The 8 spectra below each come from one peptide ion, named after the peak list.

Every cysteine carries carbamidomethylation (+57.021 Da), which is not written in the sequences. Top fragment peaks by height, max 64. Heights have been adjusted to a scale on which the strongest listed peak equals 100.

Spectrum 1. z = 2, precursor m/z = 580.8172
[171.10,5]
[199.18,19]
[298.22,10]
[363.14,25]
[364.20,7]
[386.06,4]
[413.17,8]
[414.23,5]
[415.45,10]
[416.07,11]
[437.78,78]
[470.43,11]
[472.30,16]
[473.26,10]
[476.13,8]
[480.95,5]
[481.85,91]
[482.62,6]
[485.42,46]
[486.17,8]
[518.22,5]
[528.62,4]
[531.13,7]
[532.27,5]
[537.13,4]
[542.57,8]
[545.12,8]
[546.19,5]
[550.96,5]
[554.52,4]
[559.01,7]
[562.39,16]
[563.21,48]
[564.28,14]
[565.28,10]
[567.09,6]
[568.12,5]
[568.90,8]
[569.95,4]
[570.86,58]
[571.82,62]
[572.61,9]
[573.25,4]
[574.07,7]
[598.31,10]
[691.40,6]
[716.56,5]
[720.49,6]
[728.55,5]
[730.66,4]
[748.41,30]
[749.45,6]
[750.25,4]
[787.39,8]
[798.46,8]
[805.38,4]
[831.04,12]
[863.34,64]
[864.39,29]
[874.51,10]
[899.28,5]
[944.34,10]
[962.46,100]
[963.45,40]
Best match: VVVDGQSITSR
Conf.: 0.99
Modifications: none
Molecular formula: C48H85N15O18
Residues whose order the peaks leave open: T9-R11
What each peak is: y9 (962.46) | y9++ (481.85) | y8 (863.34) | p-H2O++ (571.82) | y5 (563.21) | y9 13C (963.45) | y7 (748.41) | y8 13C (864.39) | y3 (363.14) | b2 (199.18) | y5 13C (564.28) | b3 (298.22) | b6 (598.31) | y4 (476.13) | b4 (413.17) | b8 (798.46) | y3 13C (364.20) | y6 (691.40) | y7 13C (749.45) | a2 (171.10)

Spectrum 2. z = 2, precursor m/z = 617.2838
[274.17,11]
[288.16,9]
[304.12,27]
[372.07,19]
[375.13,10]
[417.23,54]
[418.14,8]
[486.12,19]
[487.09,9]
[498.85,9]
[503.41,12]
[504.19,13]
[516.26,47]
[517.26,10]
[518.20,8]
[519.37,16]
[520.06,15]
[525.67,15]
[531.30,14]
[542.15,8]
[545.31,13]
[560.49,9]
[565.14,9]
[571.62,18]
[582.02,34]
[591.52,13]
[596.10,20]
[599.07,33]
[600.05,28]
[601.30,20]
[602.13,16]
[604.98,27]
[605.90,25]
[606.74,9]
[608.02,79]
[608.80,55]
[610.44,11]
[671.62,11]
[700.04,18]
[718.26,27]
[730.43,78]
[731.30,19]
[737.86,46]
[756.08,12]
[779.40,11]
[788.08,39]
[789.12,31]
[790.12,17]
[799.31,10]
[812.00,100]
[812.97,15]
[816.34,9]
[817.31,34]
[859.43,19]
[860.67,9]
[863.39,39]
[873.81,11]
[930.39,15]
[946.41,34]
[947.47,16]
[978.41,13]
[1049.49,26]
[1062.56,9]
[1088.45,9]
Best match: DGDSEDVVLER
Conf.: 0.99
Modifications: none
Molecular formula: C49H80N14O23
Residues whose order the peaks leave open: D1-G2, D6-V7, E10-R11
What each peak is: p-H2O++ (608.02) | y6 (730.43) | y3 (417.23) | y4 (516.26) | b8 (817.31) | y8 (946.41) | b7 (718.26) | y2 (304.12) | y6 13C (731.30) | y7 (859.43) | b5-H2O (486.12) | y8 13C (947.47) | b9 (930.39) | y9++ (531.30) | b5 (504.19) | b8-H2O (799.31) | y4 13C (517.26) | b4 (375.13) | b3 (288.16) | y3 13C (418.14)

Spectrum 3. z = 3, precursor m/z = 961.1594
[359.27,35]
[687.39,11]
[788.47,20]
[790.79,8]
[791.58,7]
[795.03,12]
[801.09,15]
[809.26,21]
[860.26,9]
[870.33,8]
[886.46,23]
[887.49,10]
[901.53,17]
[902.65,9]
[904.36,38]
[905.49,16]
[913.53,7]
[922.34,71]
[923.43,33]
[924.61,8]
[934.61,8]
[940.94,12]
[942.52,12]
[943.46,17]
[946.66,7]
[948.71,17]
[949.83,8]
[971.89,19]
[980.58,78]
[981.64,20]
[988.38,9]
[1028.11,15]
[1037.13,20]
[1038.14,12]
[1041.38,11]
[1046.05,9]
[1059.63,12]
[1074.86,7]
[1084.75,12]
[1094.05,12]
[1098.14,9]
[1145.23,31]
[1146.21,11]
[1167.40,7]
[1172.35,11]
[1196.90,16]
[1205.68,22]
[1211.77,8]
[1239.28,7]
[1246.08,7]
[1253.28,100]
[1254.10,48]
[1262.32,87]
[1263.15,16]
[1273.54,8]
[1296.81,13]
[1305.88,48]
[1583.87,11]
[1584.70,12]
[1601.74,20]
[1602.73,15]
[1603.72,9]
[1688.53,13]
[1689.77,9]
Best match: TTSATSFIIPTTGTGAWESALTNTLSPR
Conf.: 0.90
Modifications: none
Molecular formula: C126H201N33O44
Residues whose order the peaks leave open: T1-S6, P10-E18, S19-A20, N23-T24, P27-R28
What each peak is: b25-H2O++ (1253.28) | b25++ (1262.32) | y19++ (980.58) | b9 (922.34) | b26++ (1305.88) | b9-H2O (904.36) | y3 (359.27) | b9 13C (923.43) | b24++ (1205.68) | b8 (809.26) | y7 (788.47) | y20++ (1037.13) | y8 (901.53) | b9-H2O 13C (905.49) | y20-H2O++ (1028.11) | y25++ or b26-H2O++ (1296.81) | y21-H2O++ (1084.75) | y10 (1059.63) | y21++ (1094.05) | y6 (687.39) | y8 13C (902.65) | b22++ (1098.14) | y22++ (1167.40) | b19-H2O++ (946.66)

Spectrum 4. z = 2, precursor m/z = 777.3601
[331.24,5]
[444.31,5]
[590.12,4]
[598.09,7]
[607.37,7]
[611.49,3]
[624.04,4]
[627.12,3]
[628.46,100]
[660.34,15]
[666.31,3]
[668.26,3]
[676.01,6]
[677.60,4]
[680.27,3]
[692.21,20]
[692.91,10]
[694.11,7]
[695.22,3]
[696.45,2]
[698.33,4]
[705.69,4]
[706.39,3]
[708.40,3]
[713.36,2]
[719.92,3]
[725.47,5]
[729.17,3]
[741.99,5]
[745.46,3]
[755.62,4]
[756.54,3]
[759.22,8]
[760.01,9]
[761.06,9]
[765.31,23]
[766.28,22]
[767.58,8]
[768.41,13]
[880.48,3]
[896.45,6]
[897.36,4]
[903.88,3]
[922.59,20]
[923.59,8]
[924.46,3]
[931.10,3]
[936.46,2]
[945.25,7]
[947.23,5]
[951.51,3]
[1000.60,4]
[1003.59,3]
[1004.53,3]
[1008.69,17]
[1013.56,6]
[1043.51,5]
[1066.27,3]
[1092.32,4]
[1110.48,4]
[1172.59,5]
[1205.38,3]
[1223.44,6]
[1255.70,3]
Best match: AYFEM[Oxidation]MGTYLGVR
Conf.: 0.90
Competing matches: AYFEMM[Oxidation]GTYLGVR (confidence 0.10)
Modifications: oxidation on M5
Molecular formula: C70H104N16O20S2
Residues whose order the peaks leave open: A1-Y2, G11-R13
What each peak is (best match): y7 (765.31) | y11++ (660.34) | p-H2O++ (768.41) | y5 (607.37) | b10 (1223.44) | y8 (896.45) | y4 (444.31) | y3 (331.24) | y9 (1043.51) | y10 (1172.59) | b9-H2O (1092.32) | b9 (1110.48) | y6 (708.40)

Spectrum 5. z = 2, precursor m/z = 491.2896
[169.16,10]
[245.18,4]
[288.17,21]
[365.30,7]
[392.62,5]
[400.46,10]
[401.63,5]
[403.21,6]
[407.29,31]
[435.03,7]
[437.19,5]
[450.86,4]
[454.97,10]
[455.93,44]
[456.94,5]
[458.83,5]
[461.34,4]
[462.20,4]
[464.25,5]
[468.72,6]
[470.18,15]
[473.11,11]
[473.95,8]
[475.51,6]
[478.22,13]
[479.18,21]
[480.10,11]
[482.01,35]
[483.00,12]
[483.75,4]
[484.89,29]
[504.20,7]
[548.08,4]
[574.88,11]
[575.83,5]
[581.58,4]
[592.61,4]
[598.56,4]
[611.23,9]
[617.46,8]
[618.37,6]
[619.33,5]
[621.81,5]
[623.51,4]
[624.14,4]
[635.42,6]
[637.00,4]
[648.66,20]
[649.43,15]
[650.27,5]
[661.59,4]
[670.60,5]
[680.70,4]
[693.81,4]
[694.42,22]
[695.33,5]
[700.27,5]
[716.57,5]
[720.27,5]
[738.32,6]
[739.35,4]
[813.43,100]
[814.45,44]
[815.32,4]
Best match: APPVITDLR
Conf.: 0.99
Modifications: none
Molecular formula: C44H76N12O13
Residues whose order the peaks leave open: L8-R9
What each peak is: y7 (813.43) | y8++ (455.93) | y7 13C (814.45) | p-H2O++ (482.01) | y7++ (407.29) | b7 (694.42) | y2 (288.17) | b5 (478.22) | b2 (169.16) | y5 (617.46) | y4 (504.20) | b4 (365.30) | y3 (403.21) | b7 13C (695.33) | y6 (716.57)

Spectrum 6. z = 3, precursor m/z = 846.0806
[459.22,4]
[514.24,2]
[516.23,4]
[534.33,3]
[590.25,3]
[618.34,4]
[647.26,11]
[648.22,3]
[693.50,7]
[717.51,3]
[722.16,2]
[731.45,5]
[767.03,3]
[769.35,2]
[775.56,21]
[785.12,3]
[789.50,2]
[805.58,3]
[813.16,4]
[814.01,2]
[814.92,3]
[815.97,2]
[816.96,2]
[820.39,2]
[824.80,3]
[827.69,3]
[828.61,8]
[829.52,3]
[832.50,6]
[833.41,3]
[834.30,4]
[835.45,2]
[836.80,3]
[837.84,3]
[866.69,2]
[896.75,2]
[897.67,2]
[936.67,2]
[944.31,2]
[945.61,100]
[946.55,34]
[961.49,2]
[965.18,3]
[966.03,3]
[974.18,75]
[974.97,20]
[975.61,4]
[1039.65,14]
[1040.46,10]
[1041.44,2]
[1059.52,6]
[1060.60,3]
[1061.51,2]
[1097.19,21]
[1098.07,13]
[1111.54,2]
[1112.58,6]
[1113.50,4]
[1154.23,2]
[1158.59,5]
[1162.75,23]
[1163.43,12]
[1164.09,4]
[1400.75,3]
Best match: VLMDMGPPYSNNVELASFHTVSK
Conf.: 0.90
Modifications: none
Molecular formula: C112H174N28O35S2
Residues whose order the peaks leave open: V1-L2, P7-Y9, S10-K23
What each peak is: y17++ (945.61) | y18++ (974.18) | y21++ (1162.75) | y21+++ (775.56) | y20++ (1097.19) | y19++ (1039.65) | b6 (647.26) | b4 (459.22) | b5 (590.25) | b6 13C (648.22) | y14++ (767.03)

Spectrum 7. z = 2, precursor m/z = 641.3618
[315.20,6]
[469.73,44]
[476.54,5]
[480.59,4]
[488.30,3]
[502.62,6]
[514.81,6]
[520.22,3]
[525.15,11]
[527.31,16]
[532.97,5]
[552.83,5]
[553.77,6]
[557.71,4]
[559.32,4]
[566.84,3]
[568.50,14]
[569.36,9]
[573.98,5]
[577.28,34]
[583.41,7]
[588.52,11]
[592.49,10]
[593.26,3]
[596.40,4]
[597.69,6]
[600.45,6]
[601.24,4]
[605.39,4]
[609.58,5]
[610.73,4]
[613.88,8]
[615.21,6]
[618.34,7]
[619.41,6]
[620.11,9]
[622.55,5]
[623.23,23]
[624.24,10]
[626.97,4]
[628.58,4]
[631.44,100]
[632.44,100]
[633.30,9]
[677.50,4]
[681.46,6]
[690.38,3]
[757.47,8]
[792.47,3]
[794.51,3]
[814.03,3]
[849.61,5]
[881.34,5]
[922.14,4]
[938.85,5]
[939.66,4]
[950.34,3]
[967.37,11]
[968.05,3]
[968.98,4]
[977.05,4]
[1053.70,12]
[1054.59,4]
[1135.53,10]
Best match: EVDGSLRPLPAK
Conf.: 0.99
Modifications: none
Molecular formula: C56H96N16O18
Residues whose order the peaks leave open: P8-L9, P10-A11
What each peak is: p-H2O++ (632.44) | y9++ (469.73) | y11++ (577.28) | y10++ (527.31) | y10 (1053.70) | y5 (525.15) | b9 (967.37) | b11 (1135.53) | b7 (757.47) | y6 (681.46) | y3 (315.20) | y8 (881.34) | y10 13C (1054.59) | b9-NH3 (950.34) | y7 (794.51) | b5 (488.30)

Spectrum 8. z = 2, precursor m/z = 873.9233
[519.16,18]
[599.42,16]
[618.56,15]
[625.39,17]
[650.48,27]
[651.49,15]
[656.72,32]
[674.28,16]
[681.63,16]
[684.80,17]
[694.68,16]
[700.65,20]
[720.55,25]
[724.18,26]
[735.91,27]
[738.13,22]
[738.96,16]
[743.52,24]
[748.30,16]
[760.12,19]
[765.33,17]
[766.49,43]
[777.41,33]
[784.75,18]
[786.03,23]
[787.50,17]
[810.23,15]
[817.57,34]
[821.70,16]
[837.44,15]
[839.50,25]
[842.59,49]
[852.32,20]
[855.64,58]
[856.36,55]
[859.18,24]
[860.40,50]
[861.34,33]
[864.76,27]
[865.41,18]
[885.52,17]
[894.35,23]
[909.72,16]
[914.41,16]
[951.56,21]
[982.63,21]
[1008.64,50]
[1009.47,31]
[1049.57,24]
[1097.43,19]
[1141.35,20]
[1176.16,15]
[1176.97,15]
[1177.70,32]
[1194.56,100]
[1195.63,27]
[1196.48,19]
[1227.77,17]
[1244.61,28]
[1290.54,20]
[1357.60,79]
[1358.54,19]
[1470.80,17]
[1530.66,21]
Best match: IYLYGEGWDFGEVAK
Conf.: 0.99
Modifications: none
Molecular formula: C84H115N17O24
Residues whose order the peaks leave open: G5-E6, G11-K15
What each peak is: y11 (1194.56) | y12 (1357.60) | y9 (1008.64) | y14++ (817.57) | y9 13C (1009.47) | b10 (1244.61) | y13++ (735.91) | y6 (650.48) | y11 13C (1195.63) | y8 (951.56) | b8 (982.63) | b9 (1097.43) | y12 13C (1358.54) | y7 (765.33) | y13 (1470.80) | y6 13C (651.49)

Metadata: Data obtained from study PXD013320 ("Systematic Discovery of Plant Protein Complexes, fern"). The analysed material came from Ceratopteris richardii. Digestion of the proteins employed trypsin. Instrument | Orbitrap Fusion. The fragment scans are low resolution (about ±0.5 m/z).